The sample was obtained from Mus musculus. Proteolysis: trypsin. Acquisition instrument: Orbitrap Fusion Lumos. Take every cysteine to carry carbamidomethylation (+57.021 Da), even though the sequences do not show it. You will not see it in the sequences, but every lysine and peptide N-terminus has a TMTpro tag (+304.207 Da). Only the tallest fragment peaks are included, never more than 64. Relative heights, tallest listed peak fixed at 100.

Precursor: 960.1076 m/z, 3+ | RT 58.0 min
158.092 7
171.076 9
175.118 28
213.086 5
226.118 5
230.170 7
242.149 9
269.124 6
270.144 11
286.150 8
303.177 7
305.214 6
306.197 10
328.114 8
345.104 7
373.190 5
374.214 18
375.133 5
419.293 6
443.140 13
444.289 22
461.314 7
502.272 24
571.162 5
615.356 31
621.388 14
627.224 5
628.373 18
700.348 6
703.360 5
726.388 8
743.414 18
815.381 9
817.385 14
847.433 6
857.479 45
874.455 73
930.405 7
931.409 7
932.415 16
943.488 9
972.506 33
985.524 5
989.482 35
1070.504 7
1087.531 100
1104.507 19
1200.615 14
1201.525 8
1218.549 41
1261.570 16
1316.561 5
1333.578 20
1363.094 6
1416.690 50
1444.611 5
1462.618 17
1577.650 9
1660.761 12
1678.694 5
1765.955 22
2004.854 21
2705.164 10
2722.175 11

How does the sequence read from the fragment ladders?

Precursor record: m/z 960.1076 | charge 3+ | neutral mass 2877.301 Da.

y-ion ladder, read starting at the C-terminus, from H2O plus a proton (19.018):
y1 175.118: +156.100 = R
y2 303.177: +128.059 = Q
y3 374.214: +71.037 = A
y4 502.272: +128.058 = Q
y5 615.356: +113.084 = L/I
y6 743.414: +128.058 = Q
y7 874.455: +131.041 = M
y8 989.482: +115.027 = D
y9 1104.507: +115.025 = D
y10 1218.549: +114.042 = N
y11 1333.578: +115.029 = D
y12 1462.618: +129.040 = E
y13 1577.650: +115.032 = D
y14 1678.694: +101.044 = T
Remaining mass between the last y ion and MH+: 1199.61 = a stretch that the mass alone does not identify

b series, reading in from the N-terminus, initial value a proton (1.007):
b1 461.314: +460.307 = R with the terminal +304.21
b ion 857.479: +396.165 = a stretch that the mass alone does not identify
b ion 972.506: +115.027 = D
b ion 1087.531: +115.025 = D
b ion 1200.615: +113.084 = L/I
b ion 1416.690: +216.075 = a gap consistent with D + T, or E + S
b ion 1660.761: +244.071 = a gap consistent with D + E, or M(+15.99) + P
b ion 2004.854: +344.093 = a stretch that the mass alone does not identify

Reading, N- to C-terminus: R<396.165>DDLTDEDNDDMQLQAQR (unresolved stretches are given as masses). Any L could be I.

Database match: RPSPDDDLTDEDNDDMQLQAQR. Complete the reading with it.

- PSPD: calculated 396.164, observed 396.165
The peptide's calculated mass is 2877.301 Da.

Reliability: firm, 99%
Annotated peaks:
| m/z | ion |
|---|---|
| 1087.531 | b7 |
| 874.455 | y7 |
| 1416.690 | b10 |
| 857.479 | b5 |
| 1218.549 | y10 |
| 989.482 | y8 |
| 972.506 | b6 |
| 615.356 | y5 |
| 175.118 | y1 |
| 502.272 | y4 |
| 2004.854 | b15 |
| 1333.578 | y11 |
| 1104.507 | y9 |
| 628.373 | b3-NH3 |
| 743.414 | y6 |
| 374.214 | y3 |
| 1462.618 | y12 |
| 1200.615 | b8 |
| 443.140 | int(PDDD) |
| 1660.761 | b12 |
| 1577.650 | y13 |
| 242.149 | int(QL) |
| 1201.525 | y10-NH3 |
| 328.114 | int(PDD) |
| 726.388 | y6-NH3 |
| 286.150 | y2-NH3 |
| 461.314 | b1 |
| 303.177 | y2 |
| 1070.504 | b7-NH3 |
| 158.092 | y1-NH3 |
| 345.104 | int(DND) |
| 305.214 | tag ion |
| 1444.611 | y12-H2O |
| 213.086 | int(PD) |
| 627.224 | int(PSPDDD) |
| 375.133 | int(DMQ) |
| 1678.694 | y14 |
| 1316.561 | y11-NH3 |
| 373.190 | int(MQL) |